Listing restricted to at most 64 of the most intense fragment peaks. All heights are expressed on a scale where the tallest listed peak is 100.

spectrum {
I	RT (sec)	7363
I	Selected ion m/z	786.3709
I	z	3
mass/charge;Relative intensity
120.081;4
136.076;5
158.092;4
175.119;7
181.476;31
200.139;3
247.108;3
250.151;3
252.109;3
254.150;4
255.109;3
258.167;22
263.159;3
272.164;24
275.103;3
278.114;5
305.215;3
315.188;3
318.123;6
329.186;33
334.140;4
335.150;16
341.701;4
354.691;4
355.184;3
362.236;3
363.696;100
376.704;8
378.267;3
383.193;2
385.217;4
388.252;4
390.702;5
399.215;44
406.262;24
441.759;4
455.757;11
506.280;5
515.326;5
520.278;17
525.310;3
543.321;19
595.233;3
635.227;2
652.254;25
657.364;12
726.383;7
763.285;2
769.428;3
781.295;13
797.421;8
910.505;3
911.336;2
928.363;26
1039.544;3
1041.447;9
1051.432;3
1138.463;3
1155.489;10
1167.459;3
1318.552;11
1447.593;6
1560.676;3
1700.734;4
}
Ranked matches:
#1 (+304.21)-THNS(-18.01)ALEYNIFEGMEC(+57.02)R (0.90)
PTMs: a TMTpro tag on the N-terminus, dehydration on S4 and carbamidomethylation on C16; Formula: C95[13C]7H154N26[15N]2O32S2; Share of listed intensity explained: 83%; Backbone bonds with an ion: 15 of 16; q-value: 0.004; Protein: Dihydropyrimidinase-related protein 2 (Dpysl2, O08553); Location: 424-440; Order not shown by the fragments: M14-E15
Marked peaks:
| m/z | ion |
|---|---|
| 120.081 | imm. F |
| 136.076 | imm. Y |
| 158.092 | y1-NH3 |
| 175.119 | y1 |
| 252.109 | int(HN) |
| 254.150 | int(S(-18.01)AL) |
| 255.109 | int(NS(-18.01)A) |
| 263.159 | b2-H2O^2 |
| 272.164 | b2^2 |
| 278.114 | int(YN) |
| 305.215 | intact tag |
| 318.123 | y2-NH3 |
| 329.186 | b3^2 |
| 334.140 | int(FEG) |
| 335.150 | y2 |
| 354.691 | b4-H2O^2 |
| 355.184 | b4-NH3^2 |
| 363.696 | b4^2 |
| 378.267 | a1 |
| 383.193 | int(S(-18.01)ALE) |
| 390.702 | b5-NH3^2 |
| 399.215 | b5^2 |
| 406.262 | b1 |
| 455.757 | b6^2 |
| 515.326 | a2 |
| 520.278 | b7^2 |
| 525.310 | b2-H2O |
| 543.321 | b2 |
| 595.233 | y4 |
| 635.227 | y5-NH3 |
| 652.254 | y5 |
| 657.364 | b3 |
| 726.383 | b4 |
| 763.285 | y6-H2O |
| 769.428 | a5 |
| 781.295 | y6 |
| 797.421 | b5 |
| 910.505 | b6 |
| 911.336 | y7-NH3 |
| 928.363 | y7 |
| 1039.544 | b7 |
| 1041.447 | y8 |
| 1138.463 | y9-NH3 |
| 1155.489 | y9 |
| 1318.552 | y10 |
| 1447.593 | y11 |
| 1560.676 | y12 |
| 1700.734 | y14 |

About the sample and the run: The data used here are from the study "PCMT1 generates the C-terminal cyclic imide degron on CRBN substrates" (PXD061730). The study covers Homo sapiens and Mus musculus. The study tests whether the enzyme PCMT1 forms the C-terminal cyclic imide degron recognised by cereblon (CRBN), and how PCMT1 and CRBN regulate substrates such as GLUL and PPA1. The deposited runs are high-pH fractions of one TMT-multiplexed proteome of hippocampus from wild-type and Crbn knockout mice, with 4 mice per genotype. Sample details: run type: fraction series; material: hippocampus; tmt channels: wild type and Crbn knockout mice (4 each); fraction: 7. Cleavage enzyme: trypsin. Measured on Orbitrap Eclipse (HCD).